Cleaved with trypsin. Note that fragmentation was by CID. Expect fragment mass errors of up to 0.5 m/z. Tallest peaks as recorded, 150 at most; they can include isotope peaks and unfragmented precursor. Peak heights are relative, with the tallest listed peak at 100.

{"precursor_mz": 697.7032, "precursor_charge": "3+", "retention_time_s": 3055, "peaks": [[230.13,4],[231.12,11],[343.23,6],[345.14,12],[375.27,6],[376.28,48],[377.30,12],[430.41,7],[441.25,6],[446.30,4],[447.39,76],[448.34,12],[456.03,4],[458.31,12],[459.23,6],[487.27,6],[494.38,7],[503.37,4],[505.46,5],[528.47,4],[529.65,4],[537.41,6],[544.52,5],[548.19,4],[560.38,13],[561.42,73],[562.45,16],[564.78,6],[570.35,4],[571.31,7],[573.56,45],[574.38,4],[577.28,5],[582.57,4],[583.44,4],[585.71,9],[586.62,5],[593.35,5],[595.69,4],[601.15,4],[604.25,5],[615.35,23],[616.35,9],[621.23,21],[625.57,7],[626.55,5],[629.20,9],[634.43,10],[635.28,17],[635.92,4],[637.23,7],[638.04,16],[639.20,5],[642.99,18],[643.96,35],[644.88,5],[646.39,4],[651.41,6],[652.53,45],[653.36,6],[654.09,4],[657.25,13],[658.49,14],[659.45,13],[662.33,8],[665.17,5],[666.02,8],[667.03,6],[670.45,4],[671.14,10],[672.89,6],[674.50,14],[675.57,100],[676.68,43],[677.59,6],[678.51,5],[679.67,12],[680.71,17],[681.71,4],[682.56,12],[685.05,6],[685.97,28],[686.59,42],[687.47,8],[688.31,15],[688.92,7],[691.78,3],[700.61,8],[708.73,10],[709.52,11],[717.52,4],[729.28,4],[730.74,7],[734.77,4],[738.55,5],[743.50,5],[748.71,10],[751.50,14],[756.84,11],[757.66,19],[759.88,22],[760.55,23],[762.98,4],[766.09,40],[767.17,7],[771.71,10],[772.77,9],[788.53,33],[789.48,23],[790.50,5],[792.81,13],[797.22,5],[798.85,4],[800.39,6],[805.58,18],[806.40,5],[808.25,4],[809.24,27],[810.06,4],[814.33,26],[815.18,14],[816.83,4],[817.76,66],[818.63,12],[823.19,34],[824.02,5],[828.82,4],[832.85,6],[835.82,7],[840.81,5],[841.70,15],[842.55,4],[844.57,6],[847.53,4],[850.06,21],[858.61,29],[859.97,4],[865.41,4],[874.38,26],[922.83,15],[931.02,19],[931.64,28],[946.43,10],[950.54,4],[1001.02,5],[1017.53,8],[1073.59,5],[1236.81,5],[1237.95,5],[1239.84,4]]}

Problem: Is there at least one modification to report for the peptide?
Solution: Yes. Modification(s): a TMT 6/10/11-plex tag on K9 and a TMT 6/10/11-plex tag on K14.

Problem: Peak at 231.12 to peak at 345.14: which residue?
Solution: gap=114.02; residue=asparagine (N); residue mass=114.04

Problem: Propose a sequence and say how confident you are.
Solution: TENLDDEEK(+229.16)LNNAK(+229.16) (prob. 99%)

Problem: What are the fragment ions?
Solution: y(1) at 376.28, y(2) at 447.39, y(3) at 561.42, y(4) at 675.57, y(5) at 788.53, y(7)^2+ at 638.04, y(9)^2+ at 759.88, y(10)^2+ at 817.76, y(11)^2+ at 874.38, y(12)^2+ at 931.02, y(12)^3+ at 621.23, b(2) at 231.12, b(3) at 345.14, b(4) at 458.31, b(6) at 688.31, b(8) at 946.43, b(9)^2+ at 652.53, b(11)^2+ at 766.09, b(12)^2+ at 823.19, b(13)^2+ at 858.61, y(6)^2+ or b(5) at 573.56, y(1) isotope at 377.30, y(2) isotope at 448.34, y(3) isotope at 562.45, y(4) isotope at 676.68

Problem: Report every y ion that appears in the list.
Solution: y1, y2, y3, y4, y5, y7, y9, y10, y11 and y12.